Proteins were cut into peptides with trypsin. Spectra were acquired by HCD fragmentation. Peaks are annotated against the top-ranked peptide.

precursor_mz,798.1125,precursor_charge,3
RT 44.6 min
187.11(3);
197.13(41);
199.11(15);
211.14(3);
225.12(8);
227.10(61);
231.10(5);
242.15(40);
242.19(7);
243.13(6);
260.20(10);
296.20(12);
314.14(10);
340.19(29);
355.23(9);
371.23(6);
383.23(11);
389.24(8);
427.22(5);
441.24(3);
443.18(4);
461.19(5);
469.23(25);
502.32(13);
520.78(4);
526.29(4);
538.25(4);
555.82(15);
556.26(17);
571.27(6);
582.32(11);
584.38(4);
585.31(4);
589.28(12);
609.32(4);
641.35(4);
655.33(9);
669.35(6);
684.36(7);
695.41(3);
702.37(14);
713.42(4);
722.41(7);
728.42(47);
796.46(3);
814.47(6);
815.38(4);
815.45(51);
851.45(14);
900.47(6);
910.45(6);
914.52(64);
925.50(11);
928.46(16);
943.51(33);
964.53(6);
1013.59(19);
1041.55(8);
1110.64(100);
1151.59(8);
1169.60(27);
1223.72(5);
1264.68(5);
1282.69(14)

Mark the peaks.
* 187.11 = VS internal
* 197.13 = PV internal
* 199.11 = EP-CO internal
* 211.14 = LP internal
* 225.12 = b2-NH3
* 227.10 = EP internal
* 231.10 = TE internal
* 242.15 = b2
* 242.19 = y2-H2O
* 243.13 = EL internal
* 260.20 = y2
* 296.20 = PVV internal
* 314.14 = SPE internal
* 340.19 = PEL internal
* 355.23 = b3
* 371.23 = y3-H2O
* 383.23 = PVVS internal
* 389.24 = y3
* 427.22 = SPEL internal
* 461.19 = TETE internal
* 469.23 = EPEL internal
* 502.32 = y4
* 520.78 = b9++
* 555.82 = y10++
* 582.32 = PELEI internal
* 584.38 = b5
* 585.31 = b10++
* 609.32 = PVVSPE internal
* 695.41 = b6-H2O
* 713.42 = b6
* 728.42 = y6
* 796.46 = b7-H2O
* 814.47 = b7
* 815.45 = y7
* 914.52 = y8
* 925.50 = b8-H2O
* 943.51 = b8
* 1013.59 = y9
* 1110.64 = y10
* 1151.59 = b10-H2O
* 1169.60 = b10
* 1223.72 = y11
* 1264.68 = b11-H2O
* 1282.69 = b11

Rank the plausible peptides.
IQIKTETEPELPVVSPELEIK
Assignment confidence: 0.99
Alternatives: none close

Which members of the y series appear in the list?
y2, y3, y4, y6, y7, y8, y9, y10 and y11.

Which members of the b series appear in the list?
b2, b3, b5, b6, b7, b8, b9, b10 and b11.